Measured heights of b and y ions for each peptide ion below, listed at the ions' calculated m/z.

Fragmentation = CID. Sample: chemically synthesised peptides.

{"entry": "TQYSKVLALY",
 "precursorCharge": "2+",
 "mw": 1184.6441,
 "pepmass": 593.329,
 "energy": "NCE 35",
 "MZ": [182.081, 230.114, 295.165, 353.729, 354.190, 366.202, 393.177, 397.245, 410.732, 446.250, 479.286, 480.209, 502.792, 542.805, 578.355, 608.304, 706.450, 707.372, 793.482, 820.456, 891.493, 956.545, 1004.578],
 "intensity": [11, 37, 26, 1, 1, 12, 9, 5, 1, 16, 7, 9, 100, 2, 5, 6, 4, 10, 20, 32, 60, 93, 35],
 "ion": ["y1+", "b2+", "y2+", "y6++", "b6++", "y3+", "b3+", "y7++", "b7++", "b8++", "y4+", "b4+", "b9++", "y9++", "y5+", "b5+", "y6+", "b6+", "y7+", "b7+", "b8+", "y8+", "b9+"]}

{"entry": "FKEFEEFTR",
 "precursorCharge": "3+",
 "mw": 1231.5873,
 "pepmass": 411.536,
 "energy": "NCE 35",
 "MZ": [138.587, 138.589, 175.119, 203.110, 212.121, 276.167, 276.171, 341.164, 341.166, 405.687, 423.235, 479.219, 479.221, 529.745, 543.267, 552.278, 552.282, 681.320, 681.324, 810.367, 828.389, 957.431, 957.435],
 "intensity": [1, 1, 15, 1, 13, 44, 44, 55, 55, 100, 81, 9, 9, 1, 12, 60, 60, 17, 17, 8, 1, 1, 1],
 "ion": ["y2++", "b2++", "y1+", "b3++", "y3++", "y2+", "b2+", "y5++", "b5++", "b6++", "y3+", "y7++", "b7++", "b8++", "y8++", "y4+", "b4+", "y5+", "b5+", "b6+", "y6+", "y7+", "b7+"]}

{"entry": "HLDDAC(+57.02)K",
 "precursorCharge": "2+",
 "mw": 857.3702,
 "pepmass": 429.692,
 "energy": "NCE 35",
 "MZ": [147.113, 241.106, 247.107, 251.150, 304.621, 307.143, 361.163, 366.177, 378.181, 481.204, 493.208, 552.241, 608.234, 712.272, 721.319],
 "intensity": [12, 2, 1, 52, 1, 9, 5, 21, 64, 63, 23, 14, 100, 28, 55],
 "ion": ["y1+", "b4++", "y4++", "b2+", "y5++", "y2+", "y6++", "b3+", "y3+", "b4+", "y4+", "b5+", "y5+", "b6+", "y6+"]}

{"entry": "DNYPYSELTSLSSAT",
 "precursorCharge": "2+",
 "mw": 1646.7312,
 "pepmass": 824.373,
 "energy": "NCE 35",
 "MZ": [230.077, 278.135, 365.167, 393.140, 478.251, 490.193, 565.283, 653.257, 666.330, 740.289, 779.415, 869.331, 908.457, 982.415, 995.489, 1083.463, 1158.552, 1170.495, 1255.605, 1283.579, 1370.611, 1418.669, 1457.643, 1528.680],
 "intensity": [1, 4, 39, 20, 14, 1, 19, 11, 35, 12, 32, 21, 8, 35, 15, 32, 2, 21, 26, 100, 23, 2, 3, 1],
 "ion": ["b2+", "y3+", "y4+", "b3+", "y5+", "b4+", "y6+", "b5+", "y7+", "b6+", "y8+", "b7+", "y9+", "b8+", "y10+", "b9+", "y11+", "b10+", "y12+", "b11+", "b12+", "y13+", "b13+", "b14+"]}

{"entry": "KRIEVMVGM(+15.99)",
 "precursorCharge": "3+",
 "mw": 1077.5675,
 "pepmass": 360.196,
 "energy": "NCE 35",
 "MZ": [143.105, 166.053, 223.075, 264.169, 285.203, 313.703, 322.143, 379.223, 398.287, 428.757, 457.268, 475.744, 527.330, 552.252, 626.398, 681.295, 757.439],
 "intensity": [1, 29, 15, 1, 1, 2, 9, 7, 1, 27, 100, 1, 1, 1, 1, 1, 1],
 "ion": ["b2++", "y1+", "y2+", "b4++", "b2+", "b5++", "y3+", "b6++", "b3+", "b7++", "b8++", "y8++", "b4+", "y5+", "b5+", "y6+", "b6+"]}

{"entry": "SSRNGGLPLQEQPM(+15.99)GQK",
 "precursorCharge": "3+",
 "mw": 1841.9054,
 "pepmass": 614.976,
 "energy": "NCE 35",
 "MZ": [175.071, 223.111, 240.118, 275.171, 280.133, 288.644, 331.172, 332.193, 336.675, 352.673, 385.201, 417.195, 441.743, 445.215, 479.228, 481.224, 502.237, 505.773, 537.766, 559.258, 570.294, 576.281, 586.292, 634.323, 642.834, 671.345, 672.342, 682.849, 699.856, 704.340, 756.367, 756.877, 769.395, 784.878, 833.382, 848.907, 878.444, 882.479, 961.441, 1010.538, 1074.525, 1139.580, 1171.578, 1267.639, 1341.683],
 "intensity": [1, 1, 3, 3, 1, 3, 1, 7, 2, 4, 8, 3, 16, 2, 3, 11, 4, 31, 2, 5, 44, 71, 100, 40, 2, 2, 74, 2, 3, 21, 12, 12, 4, 2, 38, 17, 2, 15, 20, 7, 2, 2, 2, 2, 1],
 "ion": ["b2+", "b4++", "y4++", "y2+", "b6++", "y5++", "b3+", "y3+", "b7++", "y6++", "b8++", "y7++", "b9++", "b4+", "y4+", "y8++", "b5+", "b10++", "y9++", "b6+", "b11++", "y5+", "y10++", "b12++", "y11++", "y12++", "b7+", "b13++", "y13++", "y6+", "b14++", "y14++", "b8+", "b15++", "y7+", "b16++", "y16++", "b9+", "y8+", "b10+", "y9+", "b11+", "y10+", "b12+", "y12+"]}

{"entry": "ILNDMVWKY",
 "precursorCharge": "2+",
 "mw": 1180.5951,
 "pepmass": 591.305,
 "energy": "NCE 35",
 "MZ": [182.081, 227.175, 298.166, 310.176, 341.218, 421.199, 456.245, 478.221, 496.255, 500.768, 534.763, 595.324, 686.354, 726.364, 841.391, 872.433, 955.434, 1000.528, 1068.518],
 "intensity": [13, 24, 7, 38, 6, 1, 11, 8, 48, 21, 3, 1, 33, 11, 15, 45, 100, 42, 10],
 "ion": ["y1+", "b2+", "y4++", "y2+", "b3+", "y6++", "b4+", "y7++", "y3+", "b8++", "y8++", "y4+", "b6+", "y5+", "y6+", "b7+", "y7+", "b8+", "y8+"]}

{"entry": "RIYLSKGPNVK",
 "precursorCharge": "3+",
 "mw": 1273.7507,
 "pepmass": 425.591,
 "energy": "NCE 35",
 "MZ": [147.113, 180.616, 217.132, 229.142, 246.181, 257.653, 270.192, 273.674, 317.190, 321.700, 360.224, 365.216, 381.237, 409.748, 433.256, 457.277, 458.274, 503.290, 514.298, 515.296, 546.340, 559.832, 564.830, 633.372, 642.393, 729.425, 761.467, 818.488, 842.509, 915.541, 1118.657],
 "intensity": [9, 1, 1, 2, 3, 10, 4, 1, 2, 10, 5, 14, 2, 7, 24, 18, 5, 3, 100, 31, 53, 1, 28, 54, 12, 9, 9, 1, 1, 1, 1],
 "ion": ["y1+", "y3++", "b3++", "y4++", "y2+", "y5++", "b2+", "b4++", "b5++", "y6++", "y3+", "y7++", "b6++", "b7++", "b3+", "y4+", "b8++", "y9++", "y5+", "b9++", "b4+", "y10++", "b10++", "b5+", "y6+", "y7+", "b6+", "b7+", "y8+", "b8+", "y10+"]}

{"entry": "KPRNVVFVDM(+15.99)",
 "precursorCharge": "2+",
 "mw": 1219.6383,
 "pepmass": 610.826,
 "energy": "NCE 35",
 "MZ": [226.155, 281.080, 298.187, 347.722, 380.149, 382.256, 421.256, 470.790, 496.299, 498.253, 527.217, 528.303, 546.779, 595.367, 626.285, 694.436, 725.354, 839.397, 841.504, 940.573, 995.498, 1055.600, 1092.551],
 "intensity": [2, 18, 1, 1, 6, 1, 7, 20, 1, 1, 16, 100, 2, 5, 2, 26, 1, 1, 16, 26, 3, 9, 3],
 "ion": ["b2+", "y2+", "b5++", "b6++", "y3+", "b3+", "b7++", "b8++", "b4+", "y8++", "y4+", "b9++", "y9++", "b5+", "y5+", "b6+", "y6+", "y7+", "b7+", "b8+", "y8+", "b9+", "y9+"]}

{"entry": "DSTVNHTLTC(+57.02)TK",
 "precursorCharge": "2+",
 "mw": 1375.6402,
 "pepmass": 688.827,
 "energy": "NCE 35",
 "MZ": [203.066, 248.160, 304.114, 327.646, 362.189, 378.170, 403.182, 408.191, 430.718, 434.712, 485.235, 487.740, 509.239, 517.225, 537.274, 565.251, 587.798, 615.775, 622.323, 631.314, 654.284, 723.371, 755.332, 860.429, 868.416, 969.464, 974.472, 1073.541, 1129.494, 1174.589, 1230.542],
 "intensity": [1, 8, 6, 1, 1, 1, 4, 19, 5, 1, 1, 12, 44, 4, 28, 2, 49, 1, 64, 100, 24, 65, 15, 60, 22, 14, 99, 15, 9, 3, 9],
 "ion": ["b2+", "y2+", "b3+", "b6++", "y6++", "b7++", "b4+", "y3+", "y7++", "b8++", "b9++", "y8++", "y4+", "b5+", "y9++", "b10++", "y10++", "b11++", "y5+", "y11++", "b6+", "y6+", "b7+", "y7+", "b8+", "b9+", "y8+", "y9+", "b10+", "y10+", "b11+"]}

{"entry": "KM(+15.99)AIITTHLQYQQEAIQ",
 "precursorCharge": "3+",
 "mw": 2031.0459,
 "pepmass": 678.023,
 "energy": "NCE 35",
 "MZ": [260.160, 276.138, 287.175, 331.198, 347.175, 460.240, 460.259, 513.294, 573.343, 577.324, 588.299, 629.315, 658.855, 716.357, 722.884, 730.362, 775.438, 786.904, 786.914, 851.435, 878.965, 886.954, 912.497, 943.496, 952.483, 1007.479, 1025.581, 1153.640],
 "intensity": [1, 1, 1, 1, 1, 1, 1, 1, 1, 1, 1, 5, 2, 1, 1, 1, 1, 2, 2, 5, 1, 26, 1, 100, 1, 1, 1, 1],
 "ion": ["y2+", "b2+", "b5++", "y3+", "b3+", "y4+", "b4+", "b9++", "b5+", "b10++", "y5+", "y10++", "b11++", "y6+", "b12++", "y12++", "b7+", "y13++", "b13++", "b14++", "y15++", "b15++", "b8+", "b16++", "y16++", "y8+", "b9+", "b10+"]}

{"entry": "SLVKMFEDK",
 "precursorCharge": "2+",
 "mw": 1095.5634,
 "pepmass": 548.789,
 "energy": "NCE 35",
 "MZ": [201.123, 262.140, 280.167, 300.192, 335.149, 353.701, 391.182, 399.197, 418.223, 428.287, 448.731, 505.273, 538.251, 559.327, 669.291, 706.396, 797.386, 835.438, 896.455, 950.465, 1009.539],
 "intensity": [33, 69, 1, 12, 1, 1, 8, 8, 1, 6, 100, 14, 25, 12, 94, 33, 98, 87, 75, 35, 1],
 "ion": ["b2+", "y2+", "b5++", "b3+", "y5++", "b6++", "y3+", "y6++", "b7++", "b4+", "y7++", "y8++", "y4+", "b5+", "y5+", "b6+", "y6+", "b7+", "y7+", "b8+", "y8+"]}